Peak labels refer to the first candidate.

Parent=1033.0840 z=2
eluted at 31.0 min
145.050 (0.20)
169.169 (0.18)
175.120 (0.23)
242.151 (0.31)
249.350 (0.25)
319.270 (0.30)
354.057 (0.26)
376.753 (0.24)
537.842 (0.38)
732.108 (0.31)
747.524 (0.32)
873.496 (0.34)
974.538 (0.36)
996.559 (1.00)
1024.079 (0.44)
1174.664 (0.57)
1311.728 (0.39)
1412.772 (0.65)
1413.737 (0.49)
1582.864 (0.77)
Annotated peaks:
1582.864 → y15
1412.772 → y13
1174.664 → y11
1024.079 → precursor-H2O 2+
1311.728 → y12
974.538 → y9
873.496 → b9-H2O
242.151 → b3
175.120 → y1
Possible identities:
- GAIQLGITHTVGSLSTKPER (fairly high)
Formula: C89H153N27O29
Monoisotopic mass: 2064.1328 Da
Order taken from the database: G1-I3, Q4-L5, G6-I7, T10-V11, G12-E19

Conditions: The proteins underwent trypsin digestion. Spectra from Q Exactive.